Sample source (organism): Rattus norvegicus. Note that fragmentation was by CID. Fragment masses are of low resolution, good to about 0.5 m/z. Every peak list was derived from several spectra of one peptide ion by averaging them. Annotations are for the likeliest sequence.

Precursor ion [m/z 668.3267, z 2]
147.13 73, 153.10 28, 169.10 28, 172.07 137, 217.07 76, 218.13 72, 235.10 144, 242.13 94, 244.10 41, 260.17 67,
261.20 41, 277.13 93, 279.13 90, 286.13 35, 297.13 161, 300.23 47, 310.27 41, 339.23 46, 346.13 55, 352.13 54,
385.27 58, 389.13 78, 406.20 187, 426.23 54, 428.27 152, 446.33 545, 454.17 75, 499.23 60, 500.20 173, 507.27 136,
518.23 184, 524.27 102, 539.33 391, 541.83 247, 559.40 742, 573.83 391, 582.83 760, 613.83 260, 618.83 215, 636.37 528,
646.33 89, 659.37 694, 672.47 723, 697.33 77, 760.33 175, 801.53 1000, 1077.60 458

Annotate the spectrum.
y1 147.13, y2 260.17, y4 446.33, y5 559.40, y6 672.47, y7 801.53, y9 1077.60, y9++ 539.33, y10++ 582.83, b2 172.07, b4 406.20, y3-NH3 300.23, y4-H2O 428.27, y10-H2O++ 573.83, b3-NH3 242.13, b4-NH3 389.13, b5-NH3 518.23, b6-H2O 646.33, b7-NH3 760.33, a5 507.27, precursor-H2O++ 659.37

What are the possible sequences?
{"GNSM[Oxidation]EEILEGLK": 0.99}

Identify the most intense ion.
m/z 801.53 = y7; the last 7 residues (EILEGLK), charge 1+.

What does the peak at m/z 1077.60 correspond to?
The peak at m/z 1077.60 belongs to y9, i.e. the last 9 residues (MEEILEGLK), charge 1+.

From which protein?
Serine protease inhibitor A3N (Serpina3n, P09006), residues 91 to 102.